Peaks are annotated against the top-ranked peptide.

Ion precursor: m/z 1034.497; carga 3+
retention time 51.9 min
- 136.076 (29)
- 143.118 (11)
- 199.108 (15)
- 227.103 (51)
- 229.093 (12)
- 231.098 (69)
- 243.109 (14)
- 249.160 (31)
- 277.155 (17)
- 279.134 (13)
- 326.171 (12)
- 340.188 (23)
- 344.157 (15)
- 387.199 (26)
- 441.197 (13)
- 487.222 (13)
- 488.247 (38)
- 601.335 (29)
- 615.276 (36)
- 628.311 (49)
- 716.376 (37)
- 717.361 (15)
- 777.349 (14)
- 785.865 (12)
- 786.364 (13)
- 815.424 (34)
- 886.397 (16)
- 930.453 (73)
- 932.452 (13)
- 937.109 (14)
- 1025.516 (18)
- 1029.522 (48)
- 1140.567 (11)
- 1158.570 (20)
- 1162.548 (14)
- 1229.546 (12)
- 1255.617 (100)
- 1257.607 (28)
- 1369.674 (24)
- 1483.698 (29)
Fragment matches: {"136.076": "immonium Y", "199.108": "internal-PE-CO", "227.103": "internal-PE", "229.093": "internal-NN", "231.098": "y2", "243.109": "internal-NQ", "249.160": "a2", "277.155": "b2", "326.171": "internal-PEV", "340.188": "internal-LPE", "344.157": "internal-TNQ", "387.199": "y3", "441.197": "internal-PEVD", "487.222": "internal-PEIM[Oxidation]", "488.247": "y4", "601.335": "y5", "628.311": "y11++", "815.424": "y7", "930.453": "y8", "1029.522": "y9", "1158.570": "y10", "1162.548": "b10", "1255.617": "y11", "1483.698": "y13"}
Best hit: YLPEIM[Oxidation]NDGLTNQINNPEVDVDITRPD
Assignment confidence: confident
Competing matches: n/a
Modifications: oxidation on M6
Calculated mass: 3100.4659 Da
Bonds covered: 12 of 26
Species: Homo sapiens
Precursor neutral mass: 3100.469 Da
Residues whose order the peaks leave open: Y1-L2, P3-L10, T11-I14, V21-D22, P26-D27

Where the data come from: Sample from Homo sapiens. Note that fragmentation was by HCD.